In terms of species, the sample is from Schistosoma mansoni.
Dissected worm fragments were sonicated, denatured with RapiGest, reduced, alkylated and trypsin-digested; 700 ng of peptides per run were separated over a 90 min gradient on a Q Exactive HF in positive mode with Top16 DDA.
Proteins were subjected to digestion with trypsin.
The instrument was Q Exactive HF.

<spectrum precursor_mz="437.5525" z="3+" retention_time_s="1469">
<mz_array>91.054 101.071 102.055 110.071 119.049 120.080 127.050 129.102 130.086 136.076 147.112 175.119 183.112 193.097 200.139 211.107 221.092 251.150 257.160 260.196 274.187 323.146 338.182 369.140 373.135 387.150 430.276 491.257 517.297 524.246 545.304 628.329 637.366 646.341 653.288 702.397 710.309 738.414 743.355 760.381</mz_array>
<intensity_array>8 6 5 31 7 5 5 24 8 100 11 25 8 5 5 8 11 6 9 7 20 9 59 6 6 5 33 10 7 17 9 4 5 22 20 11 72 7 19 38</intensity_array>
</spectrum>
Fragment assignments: imm H at 110.071; y1 at 175.119; y2-NH3 at 257.160; y2 at 274.187; b3 at 323.146; internal-DDGV at 387.150; y4 at 430.276; y5 at 545.304
Peptide candidates: {"ANHLTNDDGVVR": 0.90}
Mods: none
Calculated monoisotopic mass: 1309.6375 Da
Precursor mass error: -1.4 ppm
Matched intensity: 21%
Cleavages seen: 5 of 11
From protein: Putative carboxypeptidase regulatory region-containing (A0A3Q0KNW9)
Residues: 1060-1071
Taxon: Schistosoma mansoni